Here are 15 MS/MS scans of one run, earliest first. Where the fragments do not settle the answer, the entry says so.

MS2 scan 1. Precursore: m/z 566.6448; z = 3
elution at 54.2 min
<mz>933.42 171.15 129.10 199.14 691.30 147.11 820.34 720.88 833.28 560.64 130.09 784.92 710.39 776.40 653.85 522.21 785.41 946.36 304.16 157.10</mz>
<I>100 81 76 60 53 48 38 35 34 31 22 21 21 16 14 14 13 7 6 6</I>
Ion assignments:
- y1-H2O, 129.10
- y1-NH3, 130.09
- y1, 147.11
- precursor-NH3 3+, 560.64
- b11 2+, 653.85
- b12 2+, 710.39
- y12 2+, 720.88
- y13-NH3 2+, 776.40
- y13 2+, 784.92
Peptide: KQLEHGQRVTELMK isolated at M+1
Reliability: 90%
Other possibilities: nothing close
Intensity explained: 41%; Species: Pseudomonas putida

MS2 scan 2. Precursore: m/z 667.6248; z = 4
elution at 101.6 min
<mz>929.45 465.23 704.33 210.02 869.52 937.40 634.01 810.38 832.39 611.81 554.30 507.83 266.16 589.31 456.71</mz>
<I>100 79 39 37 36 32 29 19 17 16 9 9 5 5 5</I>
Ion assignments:
- int. KH, 266.16
- y7-NH3 2+, 456.71
- y7 2+, 465.23
- b9 2+, 507.83
- y4, 589.31
- y5, 704.33
- y6, 832.39
- b16 2+, 869.52
- y7, 929.45
Peptide: IKHKPSPLLVKPAEQAPQDVWER isolated at M+1
Reliability: 60%
Other possibilities: anything else 40%

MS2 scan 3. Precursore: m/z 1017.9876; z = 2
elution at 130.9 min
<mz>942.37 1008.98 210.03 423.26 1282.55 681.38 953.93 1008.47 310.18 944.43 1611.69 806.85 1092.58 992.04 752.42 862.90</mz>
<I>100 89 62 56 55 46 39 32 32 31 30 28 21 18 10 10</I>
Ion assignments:
- y2, 310.18
- y3, 423.26
- y6, 752.42
- b14 2+, 862.90
- b7, 942.37
- b15 2+, 944.43
- precursor-H2O 2+, 1008.47
- precursor-NH3 2+, 1008.98
- y9, 1092.58
- b10, 1282.55
- b13, 1611.69
Peptide: FGYRC[Carbamidomethyl]EEPKDLTDLYK isolated at M+1
Reliability: 90%
Other possibilities: nothing close
Intensity explained: 71%; Species: Pseudomonas putida

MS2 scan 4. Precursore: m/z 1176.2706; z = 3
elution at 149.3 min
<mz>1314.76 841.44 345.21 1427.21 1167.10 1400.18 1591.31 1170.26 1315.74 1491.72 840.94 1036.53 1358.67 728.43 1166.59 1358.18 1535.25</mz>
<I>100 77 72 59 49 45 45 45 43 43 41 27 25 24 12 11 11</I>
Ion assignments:
- y3, 345.21
- y7, 728.43
- precursor-H2O 3+, 1170.26
- y25 2+, 1358.67
- b25 2+, 1400.18
- y26 2+, 1427.21
- y27 2+, 1491.72
Peptide: GKLFVEHGQEIYN[Deamidated]GQIIGLNSRDNDLGVNPTK
Reliability: 40%
Other possibilities: GKLFVEHGQEIYNGQIIGLNSRDN[Deamidated]DLGVNPTK 5%; anything else 55%

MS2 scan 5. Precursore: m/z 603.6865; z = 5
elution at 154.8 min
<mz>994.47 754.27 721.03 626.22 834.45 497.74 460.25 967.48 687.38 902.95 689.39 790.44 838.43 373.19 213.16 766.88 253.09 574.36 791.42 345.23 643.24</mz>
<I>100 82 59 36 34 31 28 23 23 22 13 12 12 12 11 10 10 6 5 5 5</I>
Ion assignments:
- b2, 253.09
- y5, 574.36
- b6, 626.22
- y6, 689.39
- y20 3+, 721.03
- b7, 754.27
- y7, 790.44
- y15 2+, 838.43
- y16 2+, 902.95
- y17 2+, 967.48
Peptide: DHGNSDQVGGLEEALRGVDNC[Carbamidomethyl]TDASLRK isolated at M+1
Reliability: 90%
Other possibilities: nothing close
Intensity explained: 51%; Species: Pseudomonas putida

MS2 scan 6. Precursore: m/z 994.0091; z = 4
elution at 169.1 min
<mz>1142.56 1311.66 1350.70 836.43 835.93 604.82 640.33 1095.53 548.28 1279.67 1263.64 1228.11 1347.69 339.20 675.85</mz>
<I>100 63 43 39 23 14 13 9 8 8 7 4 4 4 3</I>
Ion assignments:
- int. PAAV, 339.20
- b10 2+, 548.28
- b11 2+, 604.82
- b12 2+, 640.33
- b13 2+, 675.85
- b17-H2O 2+, 835.93
- b17-NH3 2+, 836.43
- b10, 1095.53
- y21 2+, 1142.56
- b12, 1279.67
- y25 2+, 1311.66
- b13, 1350.70
Peptide: ALADVRPEDQLAAPAAVPELVRPTGQQAGEFGPQGEMR isolated at M+1
Reliability: 60%
Other possibilities: anything else 40%

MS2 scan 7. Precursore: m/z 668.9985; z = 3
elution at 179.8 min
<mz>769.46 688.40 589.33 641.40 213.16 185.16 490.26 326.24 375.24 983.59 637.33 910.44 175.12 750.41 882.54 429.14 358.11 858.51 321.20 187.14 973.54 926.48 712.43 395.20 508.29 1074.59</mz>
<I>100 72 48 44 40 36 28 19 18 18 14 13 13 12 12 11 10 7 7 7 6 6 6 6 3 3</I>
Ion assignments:
- y1, 175.12
- y3, 375.24
- y4, 490.26
- y5, 589.33
- y6, 688.40
- y8, 858.51
- y9, 973.54
- y10, 1074.59
Peptide: GGGTGTN[Deamidated]GQSLTDGIVVDLSR
Reliability: 85%
Other possibilities: anything else 15%
Intensity explained: 35%; Species: Pseudomonas putida

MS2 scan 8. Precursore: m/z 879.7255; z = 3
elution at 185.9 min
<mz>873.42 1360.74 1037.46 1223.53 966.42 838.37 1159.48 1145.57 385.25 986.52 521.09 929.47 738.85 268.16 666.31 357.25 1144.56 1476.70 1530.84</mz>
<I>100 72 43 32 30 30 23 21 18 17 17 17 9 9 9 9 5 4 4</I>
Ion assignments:
- y5, 666.31
- y13 2+, 738.85
- y7, 838.37
- y8, 966.42
- y9, 1037.46
- b9, 1159.48
- y10, 1223.53
- y13, 1476.70
Peptide: YHDAYFSQFPGVWAQGDYAEQR isolated at M+2
Reliability: 90%
Other possibilities: nothing close
Intensity explained: 39%; Species: Pseudomonas putida

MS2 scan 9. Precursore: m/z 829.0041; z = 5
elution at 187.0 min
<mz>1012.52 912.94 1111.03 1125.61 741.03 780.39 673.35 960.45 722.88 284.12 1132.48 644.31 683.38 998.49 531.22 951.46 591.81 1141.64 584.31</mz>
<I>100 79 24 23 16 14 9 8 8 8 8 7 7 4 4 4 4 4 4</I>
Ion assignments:
- int. PEG, 284.12
- b11 2+, 591.81
- b12 2+, 673.35
- b13 2+, 722.88
- y22 3+, 741.03
- b14 2+, 780.39
- y18 2+, 912.94
- b18-H2O 2+, 951.46
- b18 2+, 960.45
- y22 2+, 1111.03
- y12, 1132.48
Peptide: HDLAVEAPHVLYVDESGSPEGLPVVFIHGGPGAGC[Carbamidomethyl]DAQSR isolated at M+1
Reliability: 60%
Other possibilities: anything else 40%

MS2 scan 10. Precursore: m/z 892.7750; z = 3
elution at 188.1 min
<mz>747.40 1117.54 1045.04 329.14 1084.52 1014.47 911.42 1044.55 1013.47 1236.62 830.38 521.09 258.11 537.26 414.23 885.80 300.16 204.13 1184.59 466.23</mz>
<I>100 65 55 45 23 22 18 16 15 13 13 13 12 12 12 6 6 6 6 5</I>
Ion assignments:
- y2, 204.13
- int. AAD, 258.11
- int. ADL, 300.16
- b4, 329.14
- y4, 466.23
- y5, 537.26
- y7, 747.40
- b20 2+, 1013.47
- y21 2+, 1117.54
- b24 2+, 1236.62
Peptide: AAADLGYQVTVAHDAC[Carbamidomethyl]ATLPLAFDGK isolated at M+1
Reliability: 90%
Other possibilities: nothing close
Intensity explained: 61%; Species: Pseudomonas putida

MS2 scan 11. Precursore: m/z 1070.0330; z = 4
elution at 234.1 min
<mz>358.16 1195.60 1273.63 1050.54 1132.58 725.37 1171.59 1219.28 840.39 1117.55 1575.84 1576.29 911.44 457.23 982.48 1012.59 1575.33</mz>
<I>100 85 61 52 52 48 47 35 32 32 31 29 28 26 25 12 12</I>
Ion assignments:
- b3, 358.16
- b4, 457.23
- y6, 725.37
- y7, 840.39
- y8, 911.44
- y9, 982.48
- y29 3+, 1050.54
- y32 3+, 1171.59
Peptide: LDEVYAAYAEPDADFDKLAAEQAKLEAILQAADGHNLER isolated at M+3
Reliability: 60%
Other possibilities: anything else 40%

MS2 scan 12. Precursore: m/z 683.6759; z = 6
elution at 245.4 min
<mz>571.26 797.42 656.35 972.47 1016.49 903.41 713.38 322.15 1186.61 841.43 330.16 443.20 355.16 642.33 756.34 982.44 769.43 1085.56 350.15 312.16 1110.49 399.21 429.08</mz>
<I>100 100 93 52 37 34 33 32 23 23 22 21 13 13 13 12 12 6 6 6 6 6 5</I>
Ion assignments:
- int. LTD-H2O, 312.16
- int. LTD, 330.16
- int. PEQ, 355.16
- b8 2+, 399.21
- b4, 443.20
- b6, 571.26
- y6, 642.33
- y7, 713.38
- a8, 769.43
- b8, 797.42
- y8, 841.43
- y9, 972.47
- y10, 1085.56
- y11, 1186.61
Peptide: RGNDGALILTDLPFMAHATPEQAFANSATLMQAGAHMVK isolated at M+1
Reliability: 55%
Other possibilities: anything else 45%

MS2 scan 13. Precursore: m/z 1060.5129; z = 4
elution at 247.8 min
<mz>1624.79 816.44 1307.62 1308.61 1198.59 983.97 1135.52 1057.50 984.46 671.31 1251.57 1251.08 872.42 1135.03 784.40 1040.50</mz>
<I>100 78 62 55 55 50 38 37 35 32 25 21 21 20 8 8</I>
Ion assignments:
- y5, 671.31
- y6, 784.40
- b18 2+, 983.97
- y8, 1040.50
- b19 2+, 1057.50
- y10, 1198.59
- b22 2+, 1251.08
- b23 2+, 1307.62
- y14, 1624.79
Peptide: RVELTLHSPNDSGDNSLMFWSNLPESISAQQIADFYR isolated at M+1
Reliability: 60%
Other possibilities: anything else 40%

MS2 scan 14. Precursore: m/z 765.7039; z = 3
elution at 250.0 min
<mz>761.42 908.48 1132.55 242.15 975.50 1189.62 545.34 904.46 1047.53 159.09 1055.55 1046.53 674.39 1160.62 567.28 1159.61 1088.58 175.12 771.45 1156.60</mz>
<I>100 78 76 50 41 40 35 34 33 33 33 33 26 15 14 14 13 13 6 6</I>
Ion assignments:
- imm(W), 159.09
- y1, 175.12
- y5, 545.34
- y6, 674.39
- y7, 761.42
- y8, 908.48
- y9, 1055.55
- y10, 1156.60
Peptide: LKASDC[Carbamidomethyl]EFWTFFSESVLAR isolated at M+2
Reliability: 90%
Other possibilities: nothing close
Intensity explained: 47%; Species: Pseudomonas putida

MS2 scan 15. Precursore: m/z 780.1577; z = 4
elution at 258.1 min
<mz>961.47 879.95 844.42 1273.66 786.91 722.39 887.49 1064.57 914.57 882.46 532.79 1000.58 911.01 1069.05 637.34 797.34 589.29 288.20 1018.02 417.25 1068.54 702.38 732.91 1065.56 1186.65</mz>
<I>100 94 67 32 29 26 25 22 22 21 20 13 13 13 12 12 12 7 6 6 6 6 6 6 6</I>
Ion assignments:
- y2, 288.20
- y3, 417.25
- y5, 589.29
- y12 2+, 637.34
- y6, 702.38
- y14 2+, 722.39
- y15 2+, 786.91
- y16 2+, 844.42
- y17 2+, 879.95
- b9, 882.46
- y8, 887.49
- y18 2+, 961.47
- y9, 1000.58
- y19 2+, 1018.02
- b11-H2O, 1064.57
- b11-NH3, 1065.56
- y20 2+, 1068.54
- y20 2+ isotope, 1069.05
- y11, 1186.65
- y12, 1273.66
Peptide: VIGGNLQAEVTLYADEGLSADLGKLGDELR isolated at M+1
Reliability: 98%
Other possibilities: nothing close
Intensity explained: 87%; Species: Pseudomonas putida

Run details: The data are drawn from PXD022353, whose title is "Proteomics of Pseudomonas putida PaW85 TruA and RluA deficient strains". The sample derives from Pseudomonas putida KT2440. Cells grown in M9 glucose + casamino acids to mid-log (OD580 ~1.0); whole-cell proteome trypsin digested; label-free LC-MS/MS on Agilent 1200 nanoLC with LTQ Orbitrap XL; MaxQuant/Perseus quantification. Proteins were cut into peptides with trypsin. Spectrometer: LTQ Orbitrap XL.